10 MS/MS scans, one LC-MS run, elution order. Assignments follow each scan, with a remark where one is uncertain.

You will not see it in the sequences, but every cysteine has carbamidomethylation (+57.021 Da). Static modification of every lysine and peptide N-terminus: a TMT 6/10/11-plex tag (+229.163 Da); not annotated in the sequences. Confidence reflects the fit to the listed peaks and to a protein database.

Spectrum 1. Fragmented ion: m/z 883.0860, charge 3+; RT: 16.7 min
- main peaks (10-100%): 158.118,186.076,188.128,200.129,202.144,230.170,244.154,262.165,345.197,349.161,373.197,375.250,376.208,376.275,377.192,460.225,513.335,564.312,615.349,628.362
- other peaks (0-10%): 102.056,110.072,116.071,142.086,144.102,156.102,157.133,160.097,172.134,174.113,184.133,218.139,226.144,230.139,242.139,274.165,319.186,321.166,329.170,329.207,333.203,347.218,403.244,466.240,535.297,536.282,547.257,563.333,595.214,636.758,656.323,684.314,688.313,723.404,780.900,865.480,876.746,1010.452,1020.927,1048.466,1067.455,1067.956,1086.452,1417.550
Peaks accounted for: 513.335 = y2, 230.170 = intact tag, 460.225 = b2, 376.275 = y1, 628.362 = y3, 345.197 = b1, 615.349 = y6^2, 1067.956 = b15^2 isotope, 547.257 = b3, 1086.452 = b8, 780.900 = y9^2, 110.072 = immonium H, 684.314 = b4, 876.746 = precursor-H2O^3, 656.323 = a4, 102.056 = immonium E, 1067.455 = b15^2, 1417.550 = b11
Interpretation: DDSHSAEDSEDEKDDHK as its M+1 isotope
Certainty: almost certain
Not ruled out: none found
Formula: C99[13C]12H171N26[15N]3O45 | Order not shown by the fragments: S5-D8, S9-D11, E12-D14

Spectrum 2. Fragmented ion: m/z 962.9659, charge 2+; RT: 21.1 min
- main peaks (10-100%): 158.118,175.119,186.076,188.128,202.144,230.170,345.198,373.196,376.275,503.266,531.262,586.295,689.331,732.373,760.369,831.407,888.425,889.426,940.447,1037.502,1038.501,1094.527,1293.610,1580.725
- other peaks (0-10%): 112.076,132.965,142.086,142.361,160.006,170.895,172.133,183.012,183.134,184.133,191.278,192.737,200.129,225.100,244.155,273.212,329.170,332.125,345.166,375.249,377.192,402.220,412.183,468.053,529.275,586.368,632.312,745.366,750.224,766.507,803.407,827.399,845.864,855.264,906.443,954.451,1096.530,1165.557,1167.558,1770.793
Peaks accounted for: 531.262 = b3, 345.198 = b1, 760.369 = b6, 732.373 = a6, 889.426 = b8 isotope, 230.170 = intact tag, 888.425 = b8, 831.407 = b7, 175.119 = y1, 503.266 = a3, 689.331 = b5, 1038.501 = y11 isotope, 1037.502 = y11, 940.447 = y10, 586.295 = y6, 1094.527 = y12, 1580.725 = y18, 1293.610 = y15, 1165.557 = y13, 827.399 = y9, 632.312 = b4, 529.275 = y5, 954.451 = precursor-NH3^2, 803.407 = a7, 402.220 = b2, 412.183 = internal-P(ox)GPSG
Interpretation: DGETGAAGPP(ox)GPSGPAGER
Certainty: more likely than not
Not ruled out: none found

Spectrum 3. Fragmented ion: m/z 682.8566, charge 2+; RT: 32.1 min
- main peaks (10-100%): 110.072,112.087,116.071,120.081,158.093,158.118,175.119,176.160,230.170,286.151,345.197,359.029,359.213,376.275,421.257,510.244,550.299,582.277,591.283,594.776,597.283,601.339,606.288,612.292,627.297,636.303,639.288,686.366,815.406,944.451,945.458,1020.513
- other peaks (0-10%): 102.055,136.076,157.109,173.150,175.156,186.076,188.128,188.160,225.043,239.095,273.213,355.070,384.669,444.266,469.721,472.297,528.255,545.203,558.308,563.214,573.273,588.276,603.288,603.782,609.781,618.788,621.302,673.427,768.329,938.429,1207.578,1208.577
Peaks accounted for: 175.119 = y1, 230.170 = intact tag, 345.197 = b1, 120.081 = immonium F, 1020.513 = y8, 158.093 = y1-NH3, 945.458 = b6 isotope, 112.087 = immonium R-NH3, 944.451 = b6, 421.257 = y3, 550.299 = y4, 686.366 = b4, 815.406 = b5, 444.266 = b2, 558.308 = b3, 157.109 = y1-H2O, 102.055 = immonium E
Interpretation: DVNQQ(deam)EFVR
Certainty: highly likely
Not ruled out: none found
Formula: C56[13C]4H94N15[15N]O20 | Order not shown by the fragments: F7-V8

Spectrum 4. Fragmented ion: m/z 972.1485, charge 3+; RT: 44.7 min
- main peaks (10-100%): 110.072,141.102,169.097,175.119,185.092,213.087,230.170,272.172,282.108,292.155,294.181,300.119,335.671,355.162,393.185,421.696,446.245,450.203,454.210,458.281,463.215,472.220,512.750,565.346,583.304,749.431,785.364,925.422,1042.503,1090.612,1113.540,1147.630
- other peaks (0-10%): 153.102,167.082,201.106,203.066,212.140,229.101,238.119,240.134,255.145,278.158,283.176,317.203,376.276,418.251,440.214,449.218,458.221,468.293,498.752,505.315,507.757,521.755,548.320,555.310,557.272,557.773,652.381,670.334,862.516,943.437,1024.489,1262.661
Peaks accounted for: 463.215 = b7-H2O^2, 749.431 = y7, 230.170 = intact tag, 446.245 = b2, 1113.540 = b9, 393.185 = b5^2, 565.346 = y5, 421.696 = b6^2, 272.172 = y2, 583.304 = b3, 1147.630 = y11, 785.364 = b5, 472.220 = b7^2, 213.087 = internal-PD, 300.119 = internal-PDS, 110.072 = immonium H, 169.097 = internal-AP, 355.162 = internal-PAAD, 925.422 = b7-H2O, 1042.503 = b8, 512.750 = b8-H2O^2, 185.092 = internal-SP, 1090.612 = y10, 141.102 = internal-AP-CO, 292.155 = b3^2, 175.119 = y1, 335.671 = b4^2, 282.108 = internal-PDS-H2O, 294.181 = internal-PPV, 652.381 = y6, 255.145 = y2-NH3, 548.320 = y5-NH3, 468.293 = y4, 943.437 = b7, 862.516 = y8, 1262.661 = y12, 167.082 = internal-SP-H2O, 555.310 = a3, 240.134 = internal-PAA, 557.773 = b9^2 isotope, 203.066 = internal-SN(deam), 557.272 = b9^2, 521.755 = b8^2, 283.176 = y5^2, 1024.489 = b8-H2O, 229.101 = internal-PM, 317.203 = b1, 201.106 = internal-PM-CO, 418.251 = a2, 670.334 = b4
Interpretation: SEHSN(deam)GTVAPDSPAADGPMLPSPPVPR as its M+1 isotope
Certainty: highly likely
Not ruled out: none found
Formula: C122[13C]4H198N33[15N]O43S | Order not shown by the fragments: P10-A15, P18-M19, P24-V25

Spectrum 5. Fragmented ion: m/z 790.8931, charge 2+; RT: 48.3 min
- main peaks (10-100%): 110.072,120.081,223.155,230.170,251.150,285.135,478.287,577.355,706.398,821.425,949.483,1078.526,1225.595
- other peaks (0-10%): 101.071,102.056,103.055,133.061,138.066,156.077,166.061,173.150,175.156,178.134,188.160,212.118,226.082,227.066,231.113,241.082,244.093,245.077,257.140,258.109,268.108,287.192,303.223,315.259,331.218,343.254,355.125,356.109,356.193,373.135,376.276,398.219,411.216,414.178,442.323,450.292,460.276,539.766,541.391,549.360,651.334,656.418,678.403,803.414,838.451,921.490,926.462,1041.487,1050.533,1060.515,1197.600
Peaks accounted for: 110.072 = immonium H, 120.081 = immonium F, 821.425 = b5, 1078.526 = b7, 230.170 = intact tag, 577.355 = b3, 223.155 = internal-HI-CO, 706.398 = b4, 478.287 = b2, 251.150 = internal-HI, 949.483 = b6, 285.135 = internal-FH, 1225.595 = b8, 331.218 = b1, 257.140 = internal-FH-CO, 244.093 = internal-DQ, 356.193 = y3, 1050.533 = a7, 549.360 = a3, 102.056 = immonium E, 227.066 = internal-ED-H2O, 1197.600 = a8, 398.219 = internal-FHI, 450.292 = a2, 303.223 = a1, 245.077 = internal-ED, 258.109 = internal-QE, 373.135 = internal-EDQ, 678.403 = a4, 921.490 = a6, 355.125 = internal-EDQ-H2O, 414.178 = internal-EFH, 460.276 = b2-H2O, 1060.515 = b7-H2O, 803.414 = b5-H2O, 101.071 = immonium Q
Interpretation: TFVEDQEFHIS
Certainty: almost certain
Not ruled out: none found
Formula: C69[13C]4H106N15[15N]O23 | Order not shown by the fragments: H9-S11

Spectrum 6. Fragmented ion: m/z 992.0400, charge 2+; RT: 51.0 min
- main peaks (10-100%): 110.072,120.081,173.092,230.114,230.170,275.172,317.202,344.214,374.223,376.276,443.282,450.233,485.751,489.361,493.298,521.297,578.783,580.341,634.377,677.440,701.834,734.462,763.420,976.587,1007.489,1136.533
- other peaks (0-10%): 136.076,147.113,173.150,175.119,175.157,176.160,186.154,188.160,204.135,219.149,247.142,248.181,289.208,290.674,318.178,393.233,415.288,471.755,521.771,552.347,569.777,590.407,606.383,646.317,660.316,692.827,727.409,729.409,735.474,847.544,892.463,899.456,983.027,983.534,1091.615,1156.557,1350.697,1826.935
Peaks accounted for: 230.170 = intact tag, 376.276 = y1, 521.297 = b3, 493.298 = a3, 1007.489 = b7, 120.081 = immonium F, 634.377 = b4, 374.223 = b2, 489.361 = y2, 734.462 = y5, 763.420 = b5, 317.202 = b1, 976.587 = y7, 1136.533 = b8, 677.440 = y4, 590.407 = y3, 606.383 = a4, 847.544 = y6, 983.534 = precursor-NH3^2, 289.208 = a1, 892.463 = b6, 983.027 = precursor-H2O^2, 1091.615 = y8
Interpretation: SGFIEEDELGSTLK
Certainty: more likely than not
Not ruled out: none found

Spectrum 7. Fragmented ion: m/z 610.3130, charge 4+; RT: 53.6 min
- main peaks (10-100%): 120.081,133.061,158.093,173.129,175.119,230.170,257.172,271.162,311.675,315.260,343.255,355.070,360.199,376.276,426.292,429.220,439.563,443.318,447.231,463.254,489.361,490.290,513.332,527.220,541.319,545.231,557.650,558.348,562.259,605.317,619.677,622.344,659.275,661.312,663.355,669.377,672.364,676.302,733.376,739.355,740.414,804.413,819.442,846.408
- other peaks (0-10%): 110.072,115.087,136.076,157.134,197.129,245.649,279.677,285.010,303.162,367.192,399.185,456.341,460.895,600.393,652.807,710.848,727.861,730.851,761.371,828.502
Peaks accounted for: no ion series assigned
Interpretation: unassigned

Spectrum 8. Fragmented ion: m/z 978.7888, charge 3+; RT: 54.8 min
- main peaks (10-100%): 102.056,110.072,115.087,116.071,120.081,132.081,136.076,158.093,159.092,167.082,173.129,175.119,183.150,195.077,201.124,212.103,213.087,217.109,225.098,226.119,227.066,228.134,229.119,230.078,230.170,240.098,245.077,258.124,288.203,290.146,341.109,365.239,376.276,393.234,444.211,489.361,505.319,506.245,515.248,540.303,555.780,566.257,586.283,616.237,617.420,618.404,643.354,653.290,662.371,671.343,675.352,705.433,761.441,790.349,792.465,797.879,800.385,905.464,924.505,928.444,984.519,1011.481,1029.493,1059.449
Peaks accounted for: 175.119 = y1, 230.170 = intact tag, 800.385 = b4, 790.349 = y6, 671.343 = b3, 540.303 = b2, 110.072 = immonium H, 653.290 = y5, 928.444 = b5, 290.146 = y2, 159.092 = immonium W, 393.234 = b1, 1029.493 = b6, 120.081 = immonium F, 1011.481 = b6-H2O, 136.076 = immonium Y, 173.129 = internal-TV-CO, 102.056 = immonium E, 225.098 = internal-HS, 201.124 = internal-TV, 158.093 = y1-NH3, 229.119 = internal-VE, 566.257 = y4, 227.066 = internal-ED-H2O, 365.239 = a1, 643.354 = a3, 245.077 = internal-ED, 258.124 = internal-AW
Interpretation: YFMEQTVEDN(deam)LAWERHSFEDR as its M+2 isotope
Certainty: highly likely
Not ruled out: YFMEQTVEDNLAWERHSFEDR as its M+3 isotope, less likely
The extra dalton could be deamidation or an isotope peak.
Formula: C127[13C]4H187N32[15N]O42S | Order not shown by the fragments: V7-R15, F18-E19

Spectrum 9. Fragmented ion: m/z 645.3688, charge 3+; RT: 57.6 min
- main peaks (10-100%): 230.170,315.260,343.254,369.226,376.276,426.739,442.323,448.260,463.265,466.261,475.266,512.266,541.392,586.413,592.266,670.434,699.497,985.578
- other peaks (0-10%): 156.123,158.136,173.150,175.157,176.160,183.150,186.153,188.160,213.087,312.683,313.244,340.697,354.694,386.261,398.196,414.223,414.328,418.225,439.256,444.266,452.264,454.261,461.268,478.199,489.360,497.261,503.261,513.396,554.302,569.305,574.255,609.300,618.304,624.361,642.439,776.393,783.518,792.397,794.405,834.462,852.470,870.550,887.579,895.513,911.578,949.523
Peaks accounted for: 230.170 = intact tag, 475.266 = y6^2, 376.276 = y1, 442.323 = b2, 670.434 = b4, 343.254 = b1, 586.413 = y3, 426.739 = y5^2, 541.392 = b3, 699.497 = y4, 466.261 = y6-H2O^2, 315.260 = a1, 985.578 = b7, 783.518 = b5, 414.328 = a2, 489.360 = y2, 574.255 = internal-PD(ca)LPL, 852.470 = y5, 642.439 = a4, 418.225 = y5-NH3^2, 213.087 = internal-DP, 949.523 = y6, 834.462 = y5-H2O, 870.550 = b6, 513.396 = a3
Interpretation: LVVEISDPDLPLK + a calcium ion in place of two protons (+37.947 Da) (site open)
Certainty: highly likely
Not ruled out: none found

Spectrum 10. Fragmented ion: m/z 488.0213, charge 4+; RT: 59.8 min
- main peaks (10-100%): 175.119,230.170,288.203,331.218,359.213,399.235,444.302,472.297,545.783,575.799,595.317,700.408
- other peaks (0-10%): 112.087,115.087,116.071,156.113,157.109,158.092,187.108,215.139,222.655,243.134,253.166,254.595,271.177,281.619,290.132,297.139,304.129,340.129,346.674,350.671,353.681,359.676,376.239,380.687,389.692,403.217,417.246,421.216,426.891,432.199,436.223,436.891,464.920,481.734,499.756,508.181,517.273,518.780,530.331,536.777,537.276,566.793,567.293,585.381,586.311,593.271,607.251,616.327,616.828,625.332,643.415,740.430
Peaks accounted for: no ion series assigned
Interpretation: unknown

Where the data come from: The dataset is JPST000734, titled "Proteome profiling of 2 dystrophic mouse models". The biological material was derived from Mus musculus. Sample details: strain: C57BL/6 background; material: tibialis anterior muscle; health: mixed: healthy and Duchenne muscular dystrophy models; multiplexed genotypes: wild type, mdx, mdx52 (3 mice each); fraction: IEF fraction 21. The proteins underwent trypsin digestion. Acquisition details: instrument Q Exactive, fragmentation HCD.